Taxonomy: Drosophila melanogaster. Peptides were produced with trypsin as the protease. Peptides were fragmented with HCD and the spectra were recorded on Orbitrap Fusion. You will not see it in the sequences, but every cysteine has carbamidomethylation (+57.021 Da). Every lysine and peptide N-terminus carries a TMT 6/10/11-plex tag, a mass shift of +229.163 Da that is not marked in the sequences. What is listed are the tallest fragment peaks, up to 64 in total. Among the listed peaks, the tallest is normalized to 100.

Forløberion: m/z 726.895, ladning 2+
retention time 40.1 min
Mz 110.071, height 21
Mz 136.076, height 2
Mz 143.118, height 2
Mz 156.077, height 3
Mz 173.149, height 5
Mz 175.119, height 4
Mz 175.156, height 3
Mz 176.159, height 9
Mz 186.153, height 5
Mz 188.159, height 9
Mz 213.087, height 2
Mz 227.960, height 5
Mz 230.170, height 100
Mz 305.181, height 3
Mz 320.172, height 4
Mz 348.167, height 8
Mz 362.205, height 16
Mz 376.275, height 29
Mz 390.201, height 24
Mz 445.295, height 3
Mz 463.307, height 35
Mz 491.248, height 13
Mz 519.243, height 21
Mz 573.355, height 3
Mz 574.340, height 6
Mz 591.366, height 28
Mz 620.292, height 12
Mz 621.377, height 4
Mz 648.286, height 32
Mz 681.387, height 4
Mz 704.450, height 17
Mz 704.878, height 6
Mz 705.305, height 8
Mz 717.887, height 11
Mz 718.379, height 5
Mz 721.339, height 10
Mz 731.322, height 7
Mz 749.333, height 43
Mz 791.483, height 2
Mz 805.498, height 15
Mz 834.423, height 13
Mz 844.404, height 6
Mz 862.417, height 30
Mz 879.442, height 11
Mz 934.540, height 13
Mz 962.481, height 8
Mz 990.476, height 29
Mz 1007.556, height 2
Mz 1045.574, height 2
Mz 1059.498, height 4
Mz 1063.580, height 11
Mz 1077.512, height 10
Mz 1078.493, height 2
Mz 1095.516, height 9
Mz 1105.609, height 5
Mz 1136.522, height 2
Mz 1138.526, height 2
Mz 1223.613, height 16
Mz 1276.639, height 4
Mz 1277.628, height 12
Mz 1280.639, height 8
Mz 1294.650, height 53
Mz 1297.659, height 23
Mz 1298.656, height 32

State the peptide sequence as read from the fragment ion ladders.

The 2+ precursor ion, m/z 726.895, has neutral mass 1451.775 Da.

Series: y; read from: C-terminus; start: water plus a proton (19.018):
y1 376.275: +357.257 = K(+229.16)
y2 463.307: +87.032 = S
y3 591.366: +128.059 = Q
y4 704.450: +113.084 = L/I
y5 805.498: +101.048 = T
y6 934.540: +129.042 = E
y7 1063.580: +129.040 = E
Taking the last y ion from MH+ leaves 389.20 = C(+57.02) with the terminal +229.16

Here is the b series, read from the N-terminus and starting from a proton (1.007):
b1 390.201: +389.194 = C(+57.02) with the terminal +229.16
b2 519.243: +129.042 = E
b3 648.286: +129.043 = E
b4 749.333: +101.047 = T
b5 862.417: +113.084 = L/I
b6 990.476: +128.059 = Q
b7 1077.512: +87.036 = S
Delta (MH+ - H2O - last b): 357.26 = K(+229.16)

Peptide match CEETLQSK; calc. mass 1451.770 Da. Telling L from I takes more than these masses.

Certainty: 0.99
Fragment ions:
- y1, 376.275
- y2, 463.307
- y3, 591.366
- y4, 704.450
- y5, 805.498
- y6, 934.540
- y7, 1063.580
- b1, 390.201
- b2, 519.243
- b3, 648.286
- b4, 749.333
- b5, 862.417
- b6, 990.476
- b7, 1077.512
- y2-H2O, 445.295
- y3-H2O, 573.355
- y3-NH3, 574.340
- y7-H2O, 1045.574
- b4-H2O, 731.322
- b5-H2O, 844.404
- b7-H2O, 1059.498
- a1, 362.205
- a2, 491.248
- a3, 620.292
- a4, 721.339
- a5, 834.423
- a6, 962.481
- prec-H2O++, 717.887
- prec-NH3++, 718.379
- cleaved tag, 230.170